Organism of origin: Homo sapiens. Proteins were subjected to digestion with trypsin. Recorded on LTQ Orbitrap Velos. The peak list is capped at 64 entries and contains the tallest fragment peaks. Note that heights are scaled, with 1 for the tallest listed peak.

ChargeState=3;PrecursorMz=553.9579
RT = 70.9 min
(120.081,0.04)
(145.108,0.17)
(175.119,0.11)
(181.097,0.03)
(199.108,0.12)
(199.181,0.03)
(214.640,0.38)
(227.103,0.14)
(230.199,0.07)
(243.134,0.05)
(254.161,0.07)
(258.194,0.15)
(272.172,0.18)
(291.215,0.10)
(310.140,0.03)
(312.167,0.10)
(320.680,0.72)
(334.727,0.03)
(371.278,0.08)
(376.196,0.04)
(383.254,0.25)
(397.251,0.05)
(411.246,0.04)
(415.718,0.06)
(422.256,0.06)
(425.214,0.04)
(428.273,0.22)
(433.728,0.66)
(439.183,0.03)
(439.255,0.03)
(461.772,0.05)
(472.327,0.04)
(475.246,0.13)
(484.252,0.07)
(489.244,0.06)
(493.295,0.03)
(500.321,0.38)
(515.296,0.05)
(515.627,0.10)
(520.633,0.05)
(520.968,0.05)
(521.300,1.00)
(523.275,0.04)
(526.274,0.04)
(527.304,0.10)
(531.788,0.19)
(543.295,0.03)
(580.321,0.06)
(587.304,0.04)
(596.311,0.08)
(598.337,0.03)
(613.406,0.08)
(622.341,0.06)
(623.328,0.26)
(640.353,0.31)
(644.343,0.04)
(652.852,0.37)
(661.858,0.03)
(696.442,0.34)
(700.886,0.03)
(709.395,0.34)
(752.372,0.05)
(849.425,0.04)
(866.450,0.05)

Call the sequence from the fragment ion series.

The precursor sits at m/z 553.9579 with charge 3+, so the neutral mass is 1658.852 Da.

For the y series, read from the C-terminus and start from water plus a proton (19.018):
y1 175.119: +156.101 = R
y2 272.172: +97.053 = P
y3 428.273: +156.101 = R
y4 543.295: +115.022 = D
y5 640.353: +97.058 = P
y7 866.450: +226.097 = a gap, perhaps E + P
The whole peptide (MH+) lies 793.41 above the last y ion, matching residues not identified by this step

We read the b series from the N-terminus, starting from a proton (1.007):
b1 258.194: +257.187 = L/I with the terminal +144.10
b2 371.278: +113.084 = L/I
b3 500.321: +129.043 = E
b4 613.406: +113.085 = L/I

b 613.406 plus y 866.450 differs from the neutral mass plus two protons by 181.01 = T(+79.97)

That gives (+144.10)-LLELT(+79.97)(226.097 Da)PDRPR; these steps do not settle the rest. L is written for L/I.

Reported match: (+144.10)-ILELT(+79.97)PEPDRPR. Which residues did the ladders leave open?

226.097: PE, 226.095 by calculation
The peptide's calculated mass is 1658.851 Da.

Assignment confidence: 0.99
Fragment annotation: [(145.108, "intact tag"), (175.119, "y(1)"), (199.108, "int PE-CO"), (214.640, "y(3)(2+)"), (227.103, "int PE"), (230.199, "a(1)"), (243.134, "int LE"), (254.161, "y(2)-H2O"), (258.194, "b(1)"), (272.172, "y(2)"), (312.167, "y(5)-NH3(2+)"), (320.680, "y(5)(2+)"), (371.278, "b(2)"), (376.196, "y(6)-H2O(2+)"), (411.246, "y(3)-NH3"), (425.214, "y(7)-NH3(2+)"), (428.273, "y(3)"), (433.728, "y(7)(2+)"), (439.183, "int PEPD"), (472.327, "a(3)"), (475.246, "y(8)-H3PO4(2+)"), (500.321, "b(3)"), (521.300, "parent-H3PO4(3+)"), (526.274, "y(4)-NH3"), (531.788, "y(9)-H3PO4(2+)"), (543.295, "y(4)"), (596.311, "y(10)-H3PO4(2+)"), (613.406, "b(4)"), (622.341, "y(5)-H2O"), (623.328, "y(5)-NH3"), (640.353, "y(5)"), (652.852, "y(11)-H3PO4(2+)"), (696.442, "b(5)-H3PO4"), (752.372, "y(6)-NH3"), (849.425, "y(7)-NH3"), (866.450, "y(7)")]